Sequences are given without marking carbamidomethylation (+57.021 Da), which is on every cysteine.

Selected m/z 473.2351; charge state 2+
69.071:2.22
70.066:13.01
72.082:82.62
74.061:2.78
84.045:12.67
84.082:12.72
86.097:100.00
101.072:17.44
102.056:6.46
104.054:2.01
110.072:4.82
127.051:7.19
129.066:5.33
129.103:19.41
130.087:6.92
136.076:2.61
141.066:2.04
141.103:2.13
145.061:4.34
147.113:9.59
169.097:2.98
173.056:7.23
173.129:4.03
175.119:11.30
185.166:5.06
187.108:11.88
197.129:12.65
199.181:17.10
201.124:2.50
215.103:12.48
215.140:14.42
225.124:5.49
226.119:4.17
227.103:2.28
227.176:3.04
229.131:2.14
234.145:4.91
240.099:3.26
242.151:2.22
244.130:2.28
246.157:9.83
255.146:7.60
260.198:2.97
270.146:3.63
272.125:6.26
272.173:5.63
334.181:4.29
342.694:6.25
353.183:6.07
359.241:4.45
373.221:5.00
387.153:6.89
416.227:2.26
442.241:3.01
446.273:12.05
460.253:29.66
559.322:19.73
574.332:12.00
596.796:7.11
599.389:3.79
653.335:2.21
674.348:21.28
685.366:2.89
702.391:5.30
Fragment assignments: 175.119 (y1), 272.173 (y2), 373.221 (y3), 460.253 (y4), 559.322 (y5), 674.348 (y6), 173.056 (b2), 272.125 (b3), 387.153 (b4), 255.146 (y2-NH3), 442.241 (y4-H2O), 145.061 (a2), 244.130 (a3), 70.066 (imm P), 72.082 (imm V), 74.061 (imm T)
ID: GDVDVSTPR
Reliability: confident, 99%
Mods: none
Precursor mass error: -0.7 ppm
Matched intensity: 36%
Bond coverage: 7 of 8
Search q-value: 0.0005
Source protein: AHNAK nucleoprotein (AHNAK, A0A671VWS5)
Protein positions: 5248-5256
Species: Sparus aurata
Residues whose order the peaks leave open: G1-D2

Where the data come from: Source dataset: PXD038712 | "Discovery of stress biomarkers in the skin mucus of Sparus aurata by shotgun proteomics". Sample species: Sparus aurata. Recorded for this sample: material: skin mucus; treatment: hypoxia. Proteolysis: trypsin. Acquired on Q Exactive.